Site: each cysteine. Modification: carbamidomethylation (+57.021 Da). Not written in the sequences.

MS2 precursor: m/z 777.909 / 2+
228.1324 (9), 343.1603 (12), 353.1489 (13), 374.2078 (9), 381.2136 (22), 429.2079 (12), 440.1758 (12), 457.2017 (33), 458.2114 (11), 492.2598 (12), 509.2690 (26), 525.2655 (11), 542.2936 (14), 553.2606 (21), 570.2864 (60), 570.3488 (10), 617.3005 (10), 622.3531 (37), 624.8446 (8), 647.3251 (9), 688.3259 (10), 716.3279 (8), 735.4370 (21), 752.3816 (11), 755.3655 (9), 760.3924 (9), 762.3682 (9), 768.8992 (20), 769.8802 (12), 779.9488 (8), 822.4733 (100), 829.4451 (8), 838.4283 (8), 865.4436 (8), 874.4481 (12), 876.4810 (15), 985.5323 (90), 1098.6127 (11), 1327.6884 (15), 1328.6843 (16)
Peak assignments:
381.2136,y3
509.2690,y4
622.3531,y5
735.4370,y6
822.4733,y7
985.5323,y8
1098.6127,y9
1327.6884,y11
228.1324,b2
343.1603,b3
457.2017,b4
570.2864,b5
440.1758,b4-NH3
553.2606,b5-NH3
716.3279,b6-NH3
429.2079,a4
542.2936,a5
768.8992,p-H2O++
1328.6843,y11 isotope
Potential peptides:
1. NIDNLYSLLQSFK | 99%
Modified residues: none | Share of listed intensity explained: 72% | Cleavages seen: 9 of 12 | Precursor neutral mass: 1553.803 Da | Order not fixed by the main ion series: N1-I2, S11-K13

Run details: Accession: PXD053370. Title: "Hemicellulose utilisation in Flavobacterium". The specimen is from Flavobacterium sp. F52. Sample conditions: strain: DSM2064 (UW101); material: whole cells; medium: minimal A medium with xyloglucan. Digestion was done with trypsin. Tandem mass spectra were obtained on Orbitrap Fusion.